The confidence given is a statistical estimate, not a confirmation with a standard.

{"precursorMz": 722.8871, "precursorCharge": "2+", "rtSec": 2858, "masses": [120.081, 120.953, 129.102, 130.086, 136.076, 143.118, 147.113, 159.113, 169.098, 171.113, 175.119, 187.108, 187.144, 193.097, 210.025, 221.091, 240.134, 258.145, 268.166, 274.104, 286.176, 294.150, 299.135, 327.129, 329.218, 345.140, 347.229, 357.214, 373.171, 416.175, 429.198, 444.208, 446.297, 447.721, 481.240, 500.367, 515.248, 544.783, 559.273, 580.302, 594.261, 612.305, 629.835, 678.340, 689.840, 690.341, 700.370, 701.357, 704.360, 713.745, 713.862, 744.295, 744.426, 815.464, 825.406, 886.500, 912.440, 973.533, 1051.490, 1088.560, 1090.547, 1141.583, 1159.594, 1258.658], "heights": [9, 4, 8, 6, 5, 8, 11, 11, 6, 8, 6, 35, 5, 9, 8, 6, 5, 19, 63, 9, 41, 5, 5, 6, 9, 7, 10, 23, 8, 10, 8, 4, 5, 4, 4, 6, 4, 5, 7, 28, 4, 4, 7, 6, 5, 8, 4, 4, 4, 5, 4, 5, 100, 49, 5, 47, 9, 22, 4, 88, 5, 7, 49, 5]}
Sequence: VSVAN[Deamidated]SAAPSNVTVK, 99%
Modified residues: deamidation on N5
Theoretical neutral mass: 1443.7569 Da
Precursor error: +1.9 ppm
Share of listed intensity explained: 80%
Bonds covered: 10 of 14
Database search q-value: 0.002
Protein: Staphylococcal nuclease domain-containing protein 1 (WBGene00092442, A0A2A6B5U6)
Protein positions: 1243-1257
Species: Pristionchus pacificus
Ion assignments: y1-H2O at 129.10 | y1-NH3 at 130.09 | internal-VA-CO at 143.12 | y1 at 147.11 | a2 at 159.11 | b2-H2O at 169.10 | internal-VA at 171.11 | b2 at 187.11 | internal-AAP at 240.13 | internal-SVA at 258.15 | b3-H2O at 268.17 | internal-AN[Deamidated]S at 274.10 | b3 at 286.18 | internal-PSN at 299.14 | y3-H2O at 329.22 | internal-AN[Deamidated]SA at 345.14 | y3 at 347.23 | b4 at 357.21 | internal-SVAN[Deamidated] at 373.17 | y4 at 446.30 | y11^2+ at 544.78 | b6 at 559.27 | y12^2+ at 580.30 | b7-H2O at 612.31 | y13^2+ at 629.84 | y7 at 744.43 | y8 at 815.46 | y9 at 886.50 | y10 at 973.53 | y11 at 1088.56 | y12-H2O at 1141.58 | y12 at 1159.59 | y13 at 1258.66

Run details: The study covers Caenorhabditis briggsae and Pristionchus pacificus. Experimental condition: material: whole animals (gravid adults); genotype: wild type; treatment: IgG control (rabbit IgG); time: adult; extract: immunoprecipitation. Enzyme: trypsin. Recorded with HCD fragmentation (instrument: Q Exactive Plus).